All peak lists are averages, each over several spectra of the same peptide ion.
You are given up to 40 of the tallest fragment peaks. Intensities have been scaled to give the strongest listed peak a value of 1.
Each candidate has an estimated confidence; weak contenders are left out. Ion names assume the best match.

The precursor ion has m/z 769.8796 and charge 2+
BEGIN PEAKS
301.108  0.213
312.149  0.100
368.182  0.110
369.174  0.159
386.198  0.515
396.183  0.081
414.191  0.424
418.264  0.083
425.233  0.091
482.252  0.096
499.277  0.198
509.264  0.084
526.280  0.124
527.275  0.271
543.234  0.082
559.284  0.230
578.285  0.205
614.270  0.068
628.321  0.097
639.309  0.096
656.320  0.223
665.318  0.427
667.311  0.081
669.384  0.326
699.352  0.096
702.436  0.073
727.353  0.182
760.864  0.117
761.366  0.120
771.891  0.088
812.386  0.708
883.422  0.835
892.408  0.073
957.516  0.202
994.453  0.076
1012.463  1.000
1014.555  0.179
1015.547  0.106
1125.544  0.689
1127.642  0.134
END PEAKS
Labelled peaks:
b4: 301.108
a5: 386.198
b5-H2O: 396.183
b5: 414.191
y4: 418.264
a6: 499.277
b6-H2O: 509.264
b6: 527.275
y5: 578.285
a7: 628.321
b7: 656.320
y6: 665.318
a8: 699.352
b8: 727.353
p-H2O 2+: 760.864
p-H2O 2+ isotope: 761.366
y7: 812.386
y8: 883.422
y9-H2O: 994.453
y9: 1012.463
y10: 1125.544
Possible identities: {"GADGLLEAFSC[Carbamidomethyl]SLAK": "very strong, 99%"}
Modifications: carbamidomethylation on C11; Theoretical neutral mass: 1537.7446 Da; Explained intensity: 73%; Order taken from the database: G1-G4, S12-K15

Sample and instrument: The sample derives from Zea mays. The technique used to fragment the peptides was CID.